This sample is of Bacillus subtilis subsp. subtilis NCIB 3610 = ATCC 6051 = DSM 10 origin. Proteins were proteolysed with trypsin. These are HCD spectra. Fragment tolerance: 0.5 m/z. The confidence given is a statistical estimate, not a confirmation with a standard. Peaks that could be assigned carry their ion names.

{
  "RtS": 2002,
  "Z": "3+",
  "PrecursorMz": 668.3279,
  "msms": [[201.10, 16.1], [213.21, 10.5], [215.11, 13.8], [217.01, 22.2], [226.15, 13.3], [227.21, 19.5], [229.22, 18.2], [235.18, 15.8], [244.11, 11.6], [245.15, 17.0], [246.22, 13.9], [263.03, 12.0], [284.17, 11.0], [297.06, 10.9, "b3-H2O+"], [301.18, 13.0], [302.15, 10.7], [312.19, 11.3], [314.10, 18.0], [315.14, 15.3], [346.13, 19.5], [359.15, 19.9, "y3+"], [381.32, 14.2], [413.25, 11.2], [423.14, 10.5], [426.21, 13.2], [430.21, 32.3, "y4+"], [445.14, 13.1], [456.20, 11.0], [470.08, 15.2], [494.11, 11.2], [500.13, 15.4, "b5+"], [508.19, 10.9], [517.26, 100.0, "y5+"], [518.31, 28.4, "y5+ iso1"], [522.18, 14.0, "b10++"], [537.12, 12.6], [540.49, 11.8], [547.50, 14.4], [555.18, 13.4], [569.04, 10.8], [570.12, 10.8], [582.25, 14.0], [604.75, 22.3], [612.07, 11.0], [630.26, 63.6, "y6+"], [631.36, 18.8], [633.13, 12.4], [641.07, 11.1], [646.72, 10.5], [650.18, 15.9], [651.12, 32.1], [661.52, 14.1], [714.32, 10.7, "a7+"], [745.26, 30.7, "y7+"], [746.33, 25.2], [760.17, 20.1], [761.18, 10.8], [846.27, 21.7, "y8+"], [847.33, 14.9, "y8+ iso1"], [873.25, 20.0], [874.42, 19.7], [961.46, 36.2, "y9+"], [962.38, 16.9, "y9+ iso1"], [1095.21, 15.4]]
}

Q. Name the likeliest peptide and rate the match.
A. AKDQGELNGEDTDISALAR (confidence 0.99)

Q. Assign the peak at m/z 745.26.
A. m/z 745.26 is identified as y7+, representing the last 7 residues (DISALAR), charge 1+.

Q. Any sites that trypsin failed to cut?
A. Total missed: 1 (after K2).

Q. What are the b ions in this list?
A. b5 and b10.

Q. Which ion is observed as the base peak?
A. m/z 517.26 is due to y5+, that is, the last 5 residues (SALAR), charge 1+.